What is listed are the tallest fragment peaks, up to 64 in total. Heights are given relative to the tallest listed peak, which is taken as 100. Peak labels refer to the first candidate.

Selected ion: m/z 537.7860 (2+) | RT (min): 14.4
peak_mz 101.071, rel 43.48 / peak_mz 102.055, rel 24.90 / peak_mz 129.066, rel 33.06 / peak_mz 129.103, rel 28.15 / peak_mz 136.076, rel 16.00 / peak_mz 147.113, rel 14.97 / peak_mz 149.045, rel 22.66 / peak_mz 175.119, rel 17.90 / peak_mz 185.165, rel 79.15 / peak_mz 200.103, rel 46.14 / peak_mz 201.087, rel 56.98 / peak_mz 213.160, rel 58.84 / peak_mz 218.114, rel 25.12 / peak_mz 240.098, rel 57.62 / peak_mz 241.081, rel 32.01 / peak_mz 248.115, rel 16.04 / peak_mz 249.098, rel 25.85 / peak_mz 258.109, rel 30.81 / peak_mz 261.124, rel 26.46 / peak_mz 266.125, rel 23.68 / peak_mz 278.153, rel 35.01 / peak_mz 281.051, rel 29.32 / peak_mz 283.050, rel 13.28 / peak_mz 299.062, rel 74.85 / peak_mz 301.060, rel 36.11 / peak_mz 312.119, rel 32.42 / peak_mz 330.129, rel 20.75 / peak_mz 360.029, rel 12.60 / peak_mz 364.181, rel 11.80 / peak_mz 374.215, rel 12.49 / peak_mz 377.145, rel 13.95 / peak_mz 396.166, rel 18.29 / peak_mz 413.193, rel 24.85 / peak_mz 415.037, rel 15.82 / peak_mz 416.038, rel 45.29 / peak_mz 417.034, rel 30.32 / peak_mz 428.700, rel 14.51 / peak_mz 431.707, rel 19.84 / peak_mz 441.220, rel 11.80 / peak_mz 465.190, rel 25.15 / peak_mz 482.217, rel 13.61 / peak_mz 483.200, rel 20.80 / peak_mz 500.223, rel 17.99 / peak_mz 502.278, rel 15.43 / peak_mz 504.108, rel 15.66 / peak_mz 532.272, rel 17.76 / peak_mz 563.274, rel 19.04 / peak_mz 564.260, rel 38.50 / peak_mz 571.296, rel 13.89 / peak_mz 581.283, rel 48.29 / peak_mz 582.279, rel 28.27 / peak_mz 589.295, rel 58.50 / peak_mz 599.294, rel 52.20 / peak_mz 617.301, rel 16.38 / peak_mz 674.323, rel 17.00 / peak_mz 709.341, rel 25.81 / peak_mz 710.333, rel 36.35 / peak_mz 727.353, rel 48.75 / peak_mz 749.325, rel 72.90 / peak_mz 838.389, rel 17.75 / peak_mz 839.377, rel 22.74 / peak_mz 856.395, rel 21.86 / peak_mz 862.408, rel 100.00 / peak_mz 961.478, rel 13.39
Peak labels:
147.113: y1
218.114: y5^2+
532.272: y6
589.295: y7
749.325: y8
862.408: y9
431.707: y9^2+
961.478: y10
213.160: b2
129.103: y1-18
185.165: a2
Candidate sequences: {"IVIC[+57.0215]GPSGSGK": "85%", "LVLC[+57.0215]GPSGSGK": "15%"}
Molecular formula: C45H79N13O15S
Matched intensity: 25%
Cleavages seen: 7 of 10
Protein's organism: Vibrio cholerae
Precursor neutral mass: 1073.557 Da

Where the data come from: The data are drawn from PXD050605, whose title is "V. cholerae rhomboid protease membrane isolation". The sample derives from Vibrio cholerae O1 biovar El Tor str. N16961. The sample: strain: N16961; material: membrane fraction; fraction: gel band 10. enzyme=trypsin. The mass spectrometer was Orbitrap Fusion Lumos.